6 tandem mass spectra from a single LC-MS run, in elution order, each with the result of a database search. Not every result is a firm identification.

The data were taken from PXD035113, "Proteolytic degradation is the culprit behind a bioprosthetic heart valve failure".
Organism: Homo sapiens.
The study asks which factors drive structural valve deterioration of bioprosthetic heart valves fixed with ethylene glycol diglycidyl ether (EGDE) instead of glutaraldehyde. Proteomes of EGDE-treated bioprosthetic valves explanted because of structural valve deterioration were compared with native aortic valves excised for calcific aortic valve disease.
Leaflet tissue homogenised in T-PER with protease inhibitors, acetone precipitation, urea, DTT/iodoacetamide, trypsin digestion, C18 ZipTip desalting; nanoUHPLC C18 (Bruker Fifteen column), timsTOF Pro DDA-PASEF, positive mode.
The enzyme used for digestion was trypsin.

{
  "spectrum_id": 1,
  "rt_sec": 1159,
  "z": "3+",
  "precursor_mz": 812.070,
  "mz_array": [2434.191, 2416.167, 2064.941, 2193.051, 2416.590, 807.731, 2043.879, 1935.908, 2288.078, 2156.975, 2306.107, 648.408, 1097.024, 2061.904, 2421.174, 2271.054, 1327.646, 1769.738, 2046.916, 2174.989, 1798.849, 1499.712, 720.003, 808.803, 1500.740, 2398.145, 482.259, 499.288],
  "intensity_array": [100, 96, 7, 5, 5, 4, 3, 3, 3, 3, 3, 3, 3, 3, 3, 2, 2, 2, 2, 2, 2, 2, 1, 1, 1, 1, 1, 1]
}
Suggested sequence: QLKEHAVEGDC[+47.9847]DFQLLKLDGK, unlikely
Measured neutral mass: 2433.188 Da
Peak assignments: b4-NH3 (482.259) | b4 (499.288) | y19++ (1097.024) | y11 (1327.646) | y13 (1499.712) | y16 (1798.849) | y17 (1935.908) | y18-H2O (2046.916) | y18 (2064.941) | y19 (2193.051) | b20-NH3 (2271.054) | b20 (2288.078) | y20 (2306.107) | parent (2434.191)

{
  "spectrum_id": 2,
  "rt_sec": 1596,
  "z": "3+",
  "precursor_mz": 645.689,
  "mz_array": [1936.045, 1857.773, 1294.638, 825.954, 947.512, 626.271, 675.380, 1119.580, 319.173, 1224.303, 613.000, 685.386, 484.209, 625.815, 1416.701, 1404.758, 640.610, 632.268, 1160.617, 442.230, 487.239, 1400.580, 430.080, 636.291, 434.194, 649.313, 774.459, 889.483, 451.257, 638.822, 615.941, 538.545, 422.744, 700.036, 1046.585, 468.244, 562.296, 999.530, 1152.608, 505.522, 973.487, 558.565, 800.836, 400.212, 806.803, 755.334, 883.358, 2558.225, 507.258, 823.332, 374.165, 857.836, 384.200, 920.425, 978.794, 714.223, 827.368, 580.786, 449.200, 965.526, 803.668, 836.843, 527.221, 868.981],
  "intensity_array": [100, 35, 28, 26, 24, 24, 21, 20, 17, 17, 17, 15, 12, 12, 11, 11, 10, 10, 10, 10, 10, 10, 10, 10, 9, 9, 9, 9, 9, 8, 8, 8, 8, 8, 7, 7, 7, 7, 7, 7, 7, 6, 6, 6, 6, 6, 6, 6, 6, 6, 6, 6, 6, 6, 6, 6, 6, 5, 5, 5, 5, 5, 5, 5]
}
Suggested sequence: [+57.0215]-VKDLATVYVDVLKDSGR, possible; VK[+57.0215]DLATVYVDVLKDSGR, unlikely
Positional isomers that this scan does not fully resolve.
Measured neutral mass: 1934.045 Da
Peak assignments (top candidate): y3 (319.173) | b3 (400.212) | y4 (434.194) | y5 (562.296) | y6 (675.380) | b6 (685.386) | y7 (774.459) | y15++ (825.954) | y8 (889.483) | b8 (947.512) | b9 (1046.585) | y13-H2O (1404.758)

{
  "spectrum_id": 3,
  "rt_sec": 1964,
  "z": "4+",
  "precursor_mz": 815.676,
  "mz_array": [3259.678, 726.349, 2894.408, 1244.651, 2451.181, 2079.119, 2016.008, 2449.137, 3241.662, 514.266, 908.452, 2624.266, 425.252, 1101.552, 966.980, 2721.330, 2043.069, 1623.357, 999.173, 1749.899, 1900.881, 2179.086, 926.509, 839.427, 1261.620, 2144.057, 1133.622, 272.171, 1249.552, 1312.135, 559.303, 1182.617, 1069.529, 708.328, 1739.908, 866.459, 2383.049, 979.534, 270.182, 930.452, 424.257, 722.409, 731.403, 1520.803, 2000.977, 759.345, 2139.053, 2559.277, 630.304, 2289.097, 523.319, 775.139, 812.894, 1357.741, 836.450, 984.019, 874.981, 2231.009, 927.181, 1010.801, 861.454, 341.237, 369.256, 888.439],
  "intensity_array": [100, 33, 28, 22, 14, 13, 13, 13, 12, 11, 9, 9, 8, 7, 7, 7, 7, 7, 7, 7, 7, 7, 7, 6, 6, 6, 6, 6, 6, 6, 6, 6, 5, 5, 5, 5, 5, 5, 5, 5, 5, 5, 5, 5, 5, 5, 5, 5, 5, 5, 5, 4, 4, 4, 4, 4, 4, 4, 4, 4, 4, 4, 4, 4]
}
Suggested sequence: M[+15.9949]PPRVPTAIHQLYLDSNKIETIPN[+0.9840]GYFK, possible; MP[+15.9949]PRVPTAIHQLYLDSNKIETIPN[+0.9840]GYFK, unlikely; MPP[+15.9949]RVPTAIHQLYLDSNKIETIPN[+0.9840]GYFK, unlikely; MPPRVP[+15.9949]TAIHQLYLDSNKIETIPN[+0.9840]GYFK, unlikely
Positional isomers that this scan does not fully resolve.
Species: Homo sapiens; Measured neutral mass: 3258.675 Da
Peak assignments (top candidate): y4 (514.266) | y6 (726.349) | y7 (839.427) | y15-H2O++ (861.454) | b8 (866.459) | b17-NH3++ (966.980) | b9 (979.534) | y9 (1069.529) | y10 (1182.617) | b11 (1244.651) | b12 (1357.741) | b13 (1520.803) | y15 (1739.908) | y17 (2016.008) | y18 (2144.057) | parent (3259.678)

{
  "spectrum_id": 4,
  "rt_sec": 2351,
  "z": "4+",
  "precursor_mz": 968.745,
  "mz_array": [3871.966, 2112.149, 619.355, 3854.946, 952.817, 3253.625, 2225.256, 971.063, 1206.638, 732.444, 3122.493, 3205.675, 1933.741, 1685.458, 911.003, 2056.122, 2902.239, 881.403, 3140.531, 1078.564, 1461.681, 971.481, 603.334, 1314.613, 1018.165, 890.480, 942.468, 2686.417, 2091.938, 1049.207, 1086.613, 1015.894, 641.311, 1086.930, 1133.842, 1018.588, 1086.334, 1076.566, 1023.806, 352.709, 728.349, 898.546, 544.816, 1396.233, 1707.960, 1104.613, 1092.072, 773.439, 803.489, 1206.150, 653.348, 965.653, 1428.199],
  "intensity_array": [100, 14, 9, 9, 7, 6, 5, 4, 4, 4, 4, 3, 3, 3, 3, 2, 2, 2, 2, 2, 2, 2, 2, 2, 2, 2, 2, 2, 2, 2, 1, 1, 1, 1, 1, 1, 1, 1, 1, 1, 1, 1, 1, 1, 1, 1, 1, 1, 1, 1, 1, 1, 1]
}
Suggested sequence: EGFGHLSPTGTTEFWLGN[+0.9840]EKIHLISTQSAIPYALR, possible
Measured neutral mass: 3870.951 Da
Peak assignments: y5 (619.355) | b6 (641.311) | b7 (728.349) | y6 (732.444) | y7 (803.489) | y9 (1018.588) | y20-NH3++ (1104.613) | y21++ (1206.150) | y11 (1206.638) | b13 (1314.613) | b14 (1461.681) | y19 (2112.149) | y20 (2225.256) | b29-H2O (3122.493) | b29 (3140.531) | b30 (3253.625)

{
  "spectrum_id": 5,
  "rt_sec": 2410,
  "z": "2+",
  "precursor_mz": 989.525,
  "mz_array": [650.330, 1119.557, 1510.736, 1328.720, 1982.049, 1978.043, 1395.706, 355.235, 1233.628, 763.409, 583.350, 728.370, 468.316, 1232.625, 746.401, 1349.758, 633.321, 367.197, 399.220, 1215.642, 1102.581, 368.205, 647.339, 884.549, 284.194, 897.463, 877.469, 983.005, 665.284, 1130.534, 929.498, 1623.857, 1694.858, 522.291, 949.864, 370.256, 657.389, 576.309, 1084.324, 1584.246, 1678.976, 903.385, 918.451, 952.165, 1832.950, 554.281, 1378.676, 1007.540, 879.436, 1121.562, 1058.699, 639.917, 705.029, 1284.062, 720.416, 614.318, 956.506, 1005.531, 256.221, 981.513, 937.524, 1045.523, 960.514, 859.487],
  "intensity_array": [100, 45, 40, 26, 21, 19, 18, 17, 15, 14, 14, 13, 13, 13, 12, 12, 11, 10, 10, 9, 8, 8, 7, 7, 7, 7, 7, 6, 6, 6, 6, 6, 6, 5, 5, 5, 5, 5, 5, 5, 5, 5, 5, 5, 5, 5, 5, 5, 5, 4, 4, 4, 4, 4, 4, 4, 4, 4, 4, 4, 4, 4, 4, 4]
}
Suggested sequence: ALVAIDYINQNLPWGYK, confident
Matched intensity: 62%; Cleavages seen: 12 of 16; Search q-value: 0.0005; Species: Homo sapiens; Measured neutral mass: 1977.035 Da
Peak assignments: b3 (284.194) | b4 (355.235) | y3 (367.197) | b5 (468.316) | b6 (583.350) | y5 (650.330) | b7 (746.401) | y6 (763.409) | b8 (859.487) | y7 (877.469) | y15++ (897.463) | b9-NH3 (956.506) | y8 (1005.531) | y9 (1119.557) | b11 (1215.642) | y10 (1232.625) | y10 isotope (1233.628) | b12 (1328.720) | y11-NH3 (1378.676) | y11 (1395.706) | y12 (1510.736) | y14 (1694.858) | parent (1978.043)

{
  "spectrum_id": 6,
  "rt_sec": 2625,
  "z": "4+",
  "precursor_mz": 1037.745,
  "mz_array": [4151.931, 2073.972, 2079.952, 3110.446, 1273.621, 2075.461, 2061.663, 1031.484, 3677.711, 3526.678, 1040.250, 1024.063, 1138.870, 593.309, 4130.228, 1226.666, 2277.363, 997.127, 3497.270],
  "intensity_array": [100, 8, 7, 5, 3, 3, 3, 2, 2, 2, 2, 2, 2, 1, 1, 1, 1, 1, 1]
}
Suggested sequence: LYAGSTVKC[+57.0215]DYENVPTTVFTPLEYGAC[+57.0215]GLSEEKAVEK with a sodium ion in place of a proton (+21.982 Da); the site is not settled, possible
Measured neutral mass: 4146.951 Da
Peak assignments: nothing assigned